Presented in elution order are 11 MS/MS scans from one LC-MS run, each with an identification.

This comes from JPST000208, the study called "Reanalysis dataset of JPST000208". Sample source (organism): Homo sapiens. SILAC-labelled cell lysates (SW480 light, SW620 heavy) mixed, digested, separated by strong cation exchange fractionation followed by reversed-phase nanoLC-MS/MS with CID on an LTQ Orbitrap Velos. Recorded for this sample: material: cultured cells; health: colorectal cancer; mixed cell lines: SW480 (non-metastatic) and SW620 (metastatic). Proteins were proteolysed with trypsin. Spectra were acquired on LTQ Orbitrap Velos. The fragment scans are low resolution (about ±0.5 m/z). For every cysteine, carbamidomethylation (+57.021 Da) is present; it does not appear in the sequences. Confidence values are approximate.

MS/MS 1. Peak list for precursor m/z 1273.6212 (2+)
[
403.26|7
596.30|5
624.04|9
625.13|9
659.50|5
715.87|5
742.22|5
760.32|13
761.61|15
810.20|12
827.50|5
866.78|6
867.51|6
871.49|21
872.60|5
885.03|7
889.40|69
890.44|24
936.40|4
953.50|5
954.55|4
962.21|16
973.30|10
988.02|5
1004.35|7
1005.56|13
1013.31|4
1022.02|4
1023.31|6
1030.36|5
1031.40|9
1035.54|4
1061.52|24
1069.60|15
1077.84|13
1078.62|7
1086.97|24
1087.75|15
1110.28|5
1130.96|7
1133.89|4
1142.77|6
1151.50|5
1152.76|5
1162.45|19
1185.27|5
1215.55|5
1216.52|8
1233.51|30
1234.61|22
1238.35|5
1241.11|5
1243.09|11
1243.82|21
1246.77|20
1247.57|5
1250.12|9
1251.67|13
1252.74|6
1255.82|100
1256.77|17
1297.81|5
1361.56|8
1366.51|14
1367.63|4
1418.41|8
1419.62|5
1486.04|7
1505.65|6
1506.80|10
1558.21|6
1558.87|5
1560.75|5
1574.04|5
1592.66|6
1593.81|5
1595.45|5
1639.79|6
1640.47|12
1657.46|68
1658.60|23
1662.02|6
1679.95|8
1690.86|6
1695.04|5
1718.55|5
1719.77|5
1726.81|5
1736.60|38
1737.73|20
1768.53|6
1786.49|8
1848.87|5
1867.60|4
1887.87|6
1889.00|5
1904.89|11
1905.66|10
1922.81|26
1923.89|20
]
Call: LMELHGEGSSSGKATGDETGAKVER, very strong
Share of listed intensity explained: 49%
Bond coverage: 16 of 24
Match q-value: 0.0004
Neutral mass: 2545.228 Da
Residues the ladder does not order: L1-M2, G6-E7, G8-S9, S11-G12, G20-K22, V23-R25
Ion assignments:
* 403.26 = y3+
* 596.30 = a5+
* 760.32 = y7+
* 810.20 = b7+
* 889.40 = y8+
* 890.44 = y8+ isotope
* 936.40 = b9-H2O+
* 962.21 = y20++
* 1004.35 = y9+
* 1013.31 = a10+
* 1023.31 = b10-H2O+
* 1030.36 = y21++
* 1061.52 = y10+
* 1086.97 = y22++
* 1151.50 = y23++
* 1162.45 = y11+
* 1215.55 = y12-H2O+
* 1216.52 = y12-NH3+
* 1233.51 = y12+
* 1234.61 = y12+ isotope
* 1361.56 = y13+
* 1366.51 = b14-H2O+
* 1505.65 = y15+
* 1592.66 = y16+
* 1593.81 = y16+ isotope
* 1639.79 = b17-H2O+
* 1657.46 = b17+
* 1658.60 = b17+ isotope
* 1736.60 = y18+
* 1737.73 = y18+ isotope
* 1887.87 = b19+
* 1889.00 = b19+ isotope
* 1904.89 = y20-H2O+
* 1922.81 = y20+
* 1923.89 = y20+ isotope

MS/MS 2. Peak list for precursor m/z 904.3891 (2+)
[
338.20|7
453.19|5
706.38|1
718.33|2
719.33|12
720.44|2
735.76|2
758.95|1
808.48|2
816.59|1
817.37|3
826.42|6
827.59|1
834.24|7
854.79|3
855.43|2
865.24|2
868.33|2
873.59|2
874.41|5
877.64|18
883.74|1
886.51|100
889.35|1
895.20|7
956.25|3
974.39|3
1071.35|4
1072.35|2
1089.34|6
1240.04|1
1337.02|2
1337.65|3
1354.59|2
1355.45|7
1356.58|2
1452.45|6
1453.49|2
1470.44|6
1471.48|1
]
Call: SWSSRDDYSRDDYR, strong
Share of listed intensity explained: 32%
Bond coverage: 4 of 13
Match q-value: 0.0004
Neutral mass: 1806.764 Da
Residues the ladder does not order: S1-D6, Y8-D11, Y13-R14
Ion assignments:
* 338.20 = y2+
* 453.19 = y3+
* 719.33 = b6+
* 720.44 = b6+ isotope
* 834.24 = b7+
* 895.20 = precursor-H2O++
* 956.25 = y7-H2O+
* 974.39 = y7+
* 1071.35 = y8-H2O+
* 1089.34 = y8+
* 1337.65 = b11-H2O+
* 1355.45 = b11+
* 1356.58 = b11+ isotope
* 1452.45 = b12-H2O+
* 1470.44 = b12+
* 1471.48 = b12+ isotope

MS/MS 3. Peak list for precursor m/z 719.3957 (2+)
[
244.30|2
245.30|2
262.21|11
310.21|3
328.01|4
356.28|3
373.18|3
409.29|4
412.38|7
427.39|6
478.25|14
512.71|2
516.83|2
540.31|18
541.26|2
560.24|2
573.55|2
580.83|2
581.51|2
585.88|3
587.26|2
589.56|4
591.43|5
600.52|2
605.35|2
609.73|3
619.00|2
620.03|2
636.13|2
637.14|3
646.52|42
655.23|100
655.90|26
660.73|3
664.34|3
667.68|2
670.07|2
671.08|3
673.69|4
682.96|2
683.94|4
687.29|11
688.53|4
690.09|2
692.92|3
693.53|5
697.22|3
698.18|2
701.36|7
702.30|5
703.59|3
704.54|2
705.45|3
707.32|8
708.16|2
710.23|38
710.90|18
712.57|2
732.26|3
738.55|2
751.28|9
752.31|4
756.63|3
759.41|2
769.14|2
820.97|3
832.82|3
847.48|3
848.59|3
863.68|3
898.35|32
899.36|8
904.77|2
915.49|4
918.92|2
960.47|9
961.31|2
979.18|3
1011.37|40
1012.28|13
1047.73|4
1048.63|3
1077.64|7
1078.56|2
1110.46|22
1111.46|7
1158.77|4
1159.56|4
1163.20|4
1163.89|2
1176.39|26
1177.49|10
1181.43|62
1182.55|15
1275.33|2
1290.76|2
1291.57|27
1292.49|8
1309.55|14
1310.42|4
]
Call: KKAVLFCLSEDK, very strong
Share of listed intensity explained: 65%
Bond coverage: 10 of 11
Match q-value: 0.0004
Neutral mass: 1436.777 Da
Residues the ladder does not order: S9-E10
Ion assignments:
* 262.21 = y2+
* 310.21 = b3-H2O+
* 328.01 = b3+
* 409.29 = b4-H2O+
* 478.25 = y4+
* 540.31 = b5+
* 541.26 = b5+ isotope
* 646.52 = b11++ or y11-H2O++
* 655.23 = y11++
* 687.29 = b6+
* 710.23 = precursor-H2O++
* 751.28 = y6+
* 752.31 = y6+ isotope
* 847.48 = b7+
* 898.35 = y7+
* 899.36 = y7+ isotope
* 960.47 = b8+
* 961.31 = b8+ isotope
* 1011.37 = y8+
* 1012.28 = y8+ isotope
* 1110.46 = y9+
* 1111.46 = y9+ isotope
* 1181.43 = y10+
* 1182.55 = y10+ isotope
* 1291.57 = b11+
* 1292.49 = b11+ isotope
* 1309.55 = y11+
* 1310.42 = y11+ isotope

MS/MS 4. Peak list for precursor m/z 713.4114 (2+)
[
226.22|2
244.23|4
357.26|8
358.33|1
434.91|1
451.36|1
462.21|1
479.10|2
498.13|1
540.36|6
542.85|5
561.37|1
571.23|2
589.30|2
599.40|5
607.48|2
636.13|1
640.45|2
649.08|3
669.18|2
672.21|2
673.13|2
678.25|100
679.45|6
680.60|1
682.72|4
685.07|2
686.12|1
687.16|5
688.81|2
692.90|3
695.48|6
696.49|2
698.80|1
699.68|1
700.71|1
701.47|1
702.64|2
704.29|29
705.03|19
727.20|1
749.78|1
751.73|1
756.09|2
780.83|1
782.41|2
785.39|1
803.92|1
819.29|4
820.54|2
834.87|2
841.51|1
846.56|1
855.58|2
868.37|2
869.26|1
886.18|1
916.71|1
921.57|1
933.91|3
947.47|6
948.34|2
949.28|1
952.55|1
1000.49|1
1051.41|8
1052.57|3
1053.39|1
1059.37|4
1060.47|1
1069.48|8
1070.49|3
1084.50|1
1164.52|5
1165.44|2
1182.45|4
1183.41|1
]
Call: EVLHKFTVDLPK, very strong
Share of listed intensity explained: 30%
Bond coverage: 8 of 11
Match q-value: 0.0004
Neutral mass: 1424.808 Da
Residues the ladder does not order: T7-D9, P11-K12
Ion assignments:
* 244.23 = y2+
* 357.26 = y3+
* 358.33 = y3+ isotope
* 542.85 = y9++
* 599.40 = y10++
* 649.08 = y11++
* 672.21 = y6+
* 704.29 = precursor-H2O++
* 819.29 = y7+
* 947.47 = y8+
* 948.34 = y8+ isotope
* 1051.41 = b9-H2O+
* 1069.48 = b9+
* 1070.49 = b9+ isotope
* 1164.52 = b10-H2O+
* 1165.44 = b10-H2O+ isotope
* 1182.45 = b10+
* 1183.41 = b10+ isotope

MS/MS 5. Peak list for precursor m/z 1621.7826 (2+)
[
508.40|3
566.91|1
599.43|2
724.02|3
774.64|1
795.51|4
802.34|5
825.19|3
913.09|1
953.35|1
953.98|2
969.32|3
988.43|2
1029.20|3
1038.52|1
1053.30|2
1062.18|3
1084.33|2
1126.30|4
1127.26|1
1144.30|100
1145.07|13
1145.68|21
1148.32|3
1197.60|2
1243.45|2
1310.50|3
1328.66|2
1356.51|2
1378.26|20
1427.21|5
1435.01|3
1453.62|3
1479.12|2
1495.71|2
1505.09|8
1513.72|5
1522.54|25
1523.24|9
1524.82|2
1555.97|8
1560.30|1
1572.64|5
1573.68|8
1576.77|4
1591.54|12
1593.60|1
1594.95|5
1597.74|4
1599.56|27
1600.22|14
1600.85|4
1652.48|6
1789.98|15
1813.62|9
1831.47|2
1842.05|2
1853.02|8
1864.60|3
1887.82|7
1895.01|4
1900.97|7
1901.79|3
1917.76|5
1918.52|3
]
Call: TPSSDVLVFDYTKHPAKPDPSGECNPDLR, strong
Share of listed intensity explained: 46%
Bond coverage: 8 of 28
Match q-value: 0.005
Neutral mass: 3241.551 Da
Residues the ladder does not order: T1-P2, S3-D5, L7-T12, P15-K17, P18-D19, P20-R29
Ion assignments:
* 1029.20 = y9-H2O+
* 1126.30 = y10-H2O+
* 1144.30 = y10+
* 1328.66 = y23++
* 1356.51 = y12+
* 1378.26 = y24++
* 1453.62 = b13+
* 1513.72 = y27-H2O++
* 1522.54 = y27++
* 1572.64 = b14-H2O+
* 1573.68 = b14-NH3+
* 1652.48 = y15+
* 1789.98 = y16+
* 1917.76 = y17+

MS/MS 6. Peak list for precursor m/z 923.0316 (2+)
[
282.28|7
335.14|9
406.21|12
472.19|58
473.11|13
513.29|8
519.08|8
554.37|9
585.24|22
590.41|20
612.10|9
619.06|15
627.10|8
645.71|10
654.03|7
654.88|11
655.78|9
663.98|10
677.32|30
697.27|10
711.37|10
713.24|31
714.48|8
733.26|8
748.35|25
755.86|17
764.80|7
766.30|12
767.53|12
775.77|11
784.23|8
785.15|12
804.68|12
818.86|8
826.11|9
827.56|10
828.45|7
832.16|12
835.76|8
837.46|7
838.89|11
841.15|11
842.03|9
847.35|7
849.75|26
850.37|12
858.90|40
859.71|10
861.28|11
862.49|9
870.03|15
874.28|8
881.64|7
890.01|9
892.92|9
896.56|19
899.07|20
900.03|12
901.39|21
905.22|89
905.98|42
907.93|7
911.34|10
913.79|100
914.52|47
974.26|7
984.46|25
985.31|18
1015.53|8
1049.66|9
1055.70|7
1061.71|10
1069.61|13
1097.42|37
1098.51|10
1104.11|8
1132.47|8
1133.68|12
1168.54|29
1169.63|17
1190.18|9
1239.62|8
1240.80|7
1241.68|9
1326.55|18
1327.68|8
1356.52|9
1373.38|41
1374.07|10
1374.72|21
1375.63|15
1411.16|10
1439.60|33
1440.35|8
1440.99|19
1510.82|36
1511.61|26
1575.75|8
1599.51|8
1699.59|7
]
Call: IRSDLKAEALASAIASTK, very strong
Share of listed intensity explained: 38%
Bond coverage: 11 of 17
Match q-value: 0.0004
Neutral mass: 1844.049 Da
Residues the ladder does not order: I1-R2, S3-D4, A7-A9, S16-K18
Ion assignments:
* 335.14 = y3+
* 406.21 = y4+
* 472.19 = b4+
* 473.11 = b4+ isotope
* 585.24 = b5+
* 590.41 = y6+
* 663.98 = b13++
* 677.32 = y7+
* 713.24 = b6+
* 748.35 = y8+
* 755.86 = b15++
* 766.30 = b7-H2O+
* 861.28 = y9+
* 913.79 = precursor-H2O++
* 984.46 = b9+
* 985.31 = b9+ isotope
* 1097.42 = b10+
* 1098.51 = b10+ isotope
* 1132.47 = y12+
* 1168.54 = b11+
* 1169.63 = b11+ isotope
* 1326.55 = b13+
* 1327.68 = b13+ isotope
* 1439.60 = b14+
* 1510.82 = b15+
* 1575.75 = y16+

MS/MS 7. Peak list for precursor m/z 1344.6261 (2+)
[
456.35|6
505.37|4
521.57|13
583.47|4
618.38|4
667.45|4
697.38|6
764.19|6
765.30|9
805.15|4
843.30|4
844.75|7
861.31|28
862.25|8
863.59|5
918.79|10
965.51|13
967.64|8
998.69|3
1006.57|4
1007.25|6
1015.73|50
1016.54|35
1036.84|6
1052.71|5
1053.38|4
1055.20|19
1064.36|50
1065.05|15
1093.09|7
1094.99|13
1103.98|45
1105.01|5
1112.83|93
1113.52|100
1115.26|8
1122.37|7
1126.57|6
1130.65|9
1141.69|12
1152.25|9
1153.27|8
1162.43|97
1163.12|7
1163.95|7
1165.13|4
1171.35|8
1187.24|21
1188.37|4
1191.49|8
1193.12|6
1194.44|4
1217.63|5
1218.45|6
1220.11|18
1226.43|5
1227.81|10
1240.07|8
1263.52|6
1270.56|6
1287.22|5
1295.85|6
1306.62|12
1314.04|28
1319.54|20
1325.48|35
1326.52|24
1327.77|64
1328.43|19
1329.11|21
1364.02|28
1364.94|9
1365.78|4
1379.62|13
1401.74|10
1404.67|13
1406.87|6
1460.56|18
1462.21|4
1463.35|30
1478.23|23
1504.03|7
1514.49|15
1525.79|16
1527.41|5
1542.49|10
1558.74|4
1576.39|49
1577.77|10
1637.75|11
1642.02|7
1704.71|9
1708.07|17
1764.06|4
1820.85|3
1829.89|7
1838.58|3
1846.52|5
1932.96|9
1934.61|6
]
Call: SYDVPPPPMEPDHPFYSNISKDR, very strong
Share of listed intensity explained: 36%
Bond coverage: 12 of 22
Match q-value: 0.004
Neutral mass: 2687.238 Da
Residues the ladder does not order: S1-D3, P11-D12, P14-N18, S20-R23
Ion assignments:
* 505.37 = y4+
* 618.38 = y5+
* 918.79 = y15++
* 965.51 = y8-NH3+
* 1015.73 = y17++
* 1055.20 = y18-H2O++
* 1064.36 = y18++
* 1112.83 = y19++
* 1113.52 = b10+
* 1162.43 = y20++
* 1226.43 = y10+
* 1325.48 = b12+
* 1326.52 = b12+ isotope
* 1558.74 = y13-NH3+
* 1704.71 = y14+
* 1932.96 = y16+

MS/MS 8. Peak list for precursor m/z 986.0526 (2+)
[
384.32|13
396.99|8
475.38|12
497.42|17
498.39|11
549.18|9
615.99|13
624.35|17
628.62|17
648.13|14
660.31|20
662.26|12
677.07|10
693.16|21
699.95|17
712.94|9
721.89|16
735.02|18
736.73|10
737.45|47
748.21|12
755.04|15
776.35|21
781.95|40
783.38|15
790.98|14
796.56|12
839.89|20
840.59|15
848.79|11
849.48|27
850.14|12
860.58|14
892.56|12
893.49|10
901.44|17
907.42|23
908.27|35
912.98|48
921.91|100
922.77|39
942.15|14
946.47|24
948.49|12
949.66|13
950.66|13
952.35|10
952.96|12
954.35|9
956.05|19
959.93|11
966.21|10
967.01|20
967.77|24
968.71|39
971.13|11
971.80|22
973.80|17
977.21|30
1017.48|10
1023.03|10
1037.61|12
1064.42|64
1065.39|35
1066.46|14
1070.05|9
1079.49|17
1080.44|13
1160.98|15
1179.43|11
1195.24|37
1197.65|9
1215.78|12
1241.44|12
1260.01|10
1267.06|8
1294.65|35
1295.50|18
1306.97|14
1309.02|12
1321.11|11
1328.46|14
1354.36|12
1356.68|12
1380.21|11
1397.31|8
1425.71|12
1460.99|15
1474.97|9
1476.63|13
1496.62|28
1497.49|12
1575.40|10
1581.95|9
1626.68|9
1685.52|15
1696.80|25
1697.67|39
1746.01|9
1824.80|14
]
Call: LNRLPAAGVGDMVMATVKK, very strong
Share of listed intensity explained: 24%
Bond coverage: 7 of 18
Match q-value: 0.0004
Neutral mass: 1970.091 Da
Residues the ladder does not order: L1-V9, G10-D11, M12-V13, T16-V17
Ion assignments:
* 660.31 = y6-NH3+
* 776.35 = y7+ or b8-NH3+
* 892.56 = b9+
* 907.42 = y8+
* 912.98 = b18++
* 977.21 = precursor-H2O++
* 1064.42 = b11+
* 1065.39 = b11+ isotope
* 1079.49 = y10+
* 1080.44 = y10+ isotope
* 1294.65 = b13+
* 1295.50 = b13+ isotope
* 1425.71 = b14+
* 1496.62 = b15+
* 1497.49 = b15+ isotope
* 1696.80 = b17+
* 1824.80 = b18+

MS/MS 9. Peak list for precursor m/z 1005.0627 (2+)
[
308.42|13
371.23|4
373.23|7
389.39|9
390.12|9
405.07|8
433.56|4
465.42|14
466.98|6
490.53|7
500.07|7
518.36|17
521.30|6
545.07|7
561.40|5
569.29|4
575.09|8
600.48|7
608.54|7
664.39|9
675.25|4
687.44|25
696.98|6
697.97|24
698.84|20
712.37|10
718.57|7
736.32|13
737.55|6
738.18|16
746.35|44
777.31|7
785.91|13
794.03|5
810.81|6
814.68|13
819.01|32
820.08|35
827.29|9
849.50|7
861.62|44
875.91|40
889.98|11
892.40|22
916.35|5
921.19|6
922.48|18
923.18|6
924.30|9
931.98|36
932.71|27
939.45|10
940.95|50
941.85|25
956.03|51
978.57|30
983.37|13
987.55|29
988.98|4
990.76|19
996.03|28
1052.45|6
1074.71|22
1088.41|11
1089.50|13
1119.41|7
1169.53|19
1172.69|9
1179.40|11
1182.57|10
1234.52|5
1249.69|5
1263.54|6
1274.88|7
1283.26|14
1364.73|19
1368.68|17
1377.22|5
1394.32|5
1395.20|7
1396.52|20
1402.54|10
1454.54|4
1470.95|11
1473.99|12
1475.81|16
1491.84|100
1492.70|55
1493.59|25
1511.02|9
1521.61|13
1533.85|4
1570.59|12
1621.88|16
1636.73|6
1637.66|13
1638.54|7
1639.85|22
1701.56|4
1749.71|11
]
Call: KIEFPPPNEEARLDILK, very strong
Share of listed intensity explained: 36%
Bond coverage: 8 of 16
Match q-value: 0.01
Neutral mass: 2008.111 Da
Residues the ladder does not order: I2-E3, P7-E9, E10-L13, I15-K17
Ion assignments:
* 371.23 = b3+
* 373.23 = y3+
* 518.36 = b4+
* 697.97 = y12++
* 712.37 = b6+
* 746.35 = y13++
* 819.01 = b14++
* 820.08 = y14++
* 875.91 = b15++ or y15-H2O++
* 931.98 = b16++ or y16-H2O++
* 940.95 = y16++
* 996.03 = precursor-H2O++
* 1052.45 = b9+
* 1182.57 = y10-H2O+
* 1234.52 = b11-H2O+
* 1491.84 = y13+
* 1492.70 = y13+ isotope
* 1521.61 = b13+
* 1621.88 = y14-NH3+
* 1636.73 = b14+

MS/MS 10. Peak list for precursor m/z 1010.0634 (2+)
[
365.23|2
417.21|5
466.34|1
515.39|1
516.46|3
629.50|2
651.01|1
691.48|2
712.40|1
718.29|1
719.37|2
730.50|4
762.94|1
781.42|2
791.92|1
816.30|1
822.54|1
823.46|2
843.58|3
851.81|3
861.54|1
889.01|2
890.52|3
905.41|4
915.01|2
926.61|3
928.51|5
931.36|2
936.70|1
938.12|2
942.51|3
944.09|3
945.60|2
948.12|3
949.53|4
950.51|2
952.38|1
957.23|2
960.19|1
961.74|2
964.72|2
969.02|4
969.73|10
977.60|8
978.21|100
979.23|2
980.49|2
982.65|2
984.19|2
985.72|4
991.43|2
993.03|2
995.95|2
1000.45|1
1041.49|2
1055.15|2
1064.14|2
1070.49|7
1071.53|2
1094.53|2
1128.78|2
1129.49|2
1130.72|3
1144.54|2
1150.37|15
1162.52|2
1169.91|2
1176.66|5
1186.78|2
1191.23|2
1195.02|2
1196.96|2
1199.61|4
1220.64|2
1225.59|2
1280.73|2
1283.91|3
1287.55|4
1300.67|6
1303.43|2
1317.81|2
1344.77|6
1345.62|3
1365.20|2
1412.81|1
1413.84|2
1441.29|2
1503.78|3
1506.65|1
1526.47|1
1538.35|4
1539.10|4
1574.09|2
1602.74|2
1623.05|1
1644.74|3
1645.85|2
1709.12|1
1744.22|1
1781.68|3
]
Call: M(ox)KVACITEQVLTLVNKR, very strong
Share of listed intensity explained: 15%
Bond coverage: 9 of 16
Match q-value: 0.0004
Neutral mass: 2018.112 Da
Residues the ladder does not order: M1-V3, A4-I6, T12-L13, N15-R17
Ion assignments:
* 417.21 = y3+
* 516.46 = y4+
* 730.50 = y6+
* 843.58 = y7+
* 931.36 = b8-H2O+
* 942.51 = y8+
* 949.53 = b8+
* 950.51 = b8+ isotope
* 1176.66 = b10+
* 1199.61 = y10+
* 1300.67 = y11+
* 1503.78 = b13+
* 1602.74 = b14+
* 1644.74 = y14+
* 1645.85 = y14+ isotope

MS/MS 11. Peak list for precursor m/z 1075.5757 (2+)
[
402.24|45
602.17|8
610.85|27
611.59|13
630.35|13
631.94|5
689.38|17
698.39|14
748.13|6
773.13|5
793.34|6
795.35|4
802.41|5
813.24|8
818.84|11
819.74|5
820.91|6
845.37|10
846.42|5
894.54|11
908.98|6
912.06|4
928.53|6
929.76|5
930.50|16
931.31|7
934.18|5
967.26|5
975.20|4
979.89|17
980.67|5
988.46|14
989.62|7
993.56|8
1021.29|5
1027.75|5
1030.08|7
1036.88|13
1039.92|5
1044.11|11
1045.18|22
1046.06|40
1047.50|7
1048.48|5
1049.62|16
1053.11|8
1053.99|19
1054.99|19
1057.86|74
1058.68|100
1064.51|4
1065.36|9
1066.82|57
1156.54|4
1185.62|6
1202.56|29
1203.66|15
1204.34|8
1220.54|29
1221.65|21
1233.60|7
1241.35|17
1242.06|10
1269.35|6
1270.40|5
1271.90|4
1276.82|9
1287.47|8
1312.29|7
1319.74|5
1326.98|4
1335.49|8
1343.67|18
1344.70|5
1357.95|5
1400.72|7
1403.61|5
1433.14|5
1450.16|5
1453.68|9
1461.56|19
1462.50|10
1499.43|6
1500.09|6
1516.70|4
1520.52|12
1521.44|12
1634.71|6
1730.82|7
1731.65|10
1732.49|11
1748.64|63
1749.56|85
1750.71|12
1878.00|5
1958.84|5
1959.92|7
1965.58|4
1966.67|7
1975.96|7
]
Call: LTMQNLNDRLASYLDKVR, strong; or ITMQNLNDRLASYLDKVR, very weak
Share of listed intensity explained: 34%
Bond coverage: 6 of 17
Neutral mass: 2149.137 Da
Residues the ladder does not order: L1-D8, L10-S12, L14-D15, K16-V17
Ion assignments (top candidate):
* 402.24 = y3+
* 610.85 = y10++
* 630.35 = y5+
* 793.34 = y6+
* 930.50 = b8+
* 931.31 = b8+ isotope
* 988.46 = b17++
* 1047.50 = y9-NH3+
* 1048.48 = y9-NH3+ isotope
* 1064.51 = y9+
* 1066.82 = precursor-H2O++
* 1220.54 = y10+
* 1221.65 = y10+ isotope
* 1520.52 = b13+
* 1521.44 = b13+ isotope
* 1730.82 = b15-H2O+
* 1748.64 = b15+
* 1749.56 = b15+ isotope
* 1958.84 = b17-NH3+
* 1959.92 = b17-NH3+ isotope
* 1975.96 = b17+